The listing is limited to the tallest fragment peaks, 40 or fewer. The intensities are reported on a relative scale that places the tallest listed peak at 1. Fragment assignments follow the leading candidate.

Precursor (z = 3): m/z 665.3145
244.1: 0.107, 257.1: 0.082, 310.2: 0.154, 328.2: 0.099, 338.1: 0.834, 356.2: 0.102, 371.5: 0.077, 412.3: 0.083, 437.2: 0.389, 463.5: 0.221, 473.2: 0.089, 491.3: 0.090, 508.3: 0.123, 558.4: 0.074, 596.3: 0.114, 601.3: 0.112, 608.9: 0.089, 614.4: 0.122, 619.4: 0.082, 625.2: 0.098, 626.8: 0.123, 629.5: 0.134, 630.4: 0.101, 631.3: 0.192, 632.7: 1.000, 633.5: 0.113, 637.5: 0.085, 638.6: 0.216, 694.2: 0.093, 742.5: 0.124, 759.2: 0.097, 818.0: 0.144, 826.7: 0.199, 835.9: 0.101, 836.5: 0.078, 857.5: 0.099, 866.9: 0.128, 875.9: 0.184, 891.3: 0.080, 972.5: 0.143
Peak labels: -
Peptide: not identified
Observed mass: 1992.922 Da

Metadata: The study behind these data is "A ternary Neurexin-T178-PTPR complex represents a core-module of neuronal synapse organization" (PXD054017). The study's record names Mus musculus and Rattus norvegicus. Experimental condition: material: brain membrane fraction; treatment: affinity purification with anti-NRX1-3; method: Orbitrap Elite, CID top10. Protease: trypsin. Fragmentation type: CID. Expect fragment mass errors of up to 0.5 m/z.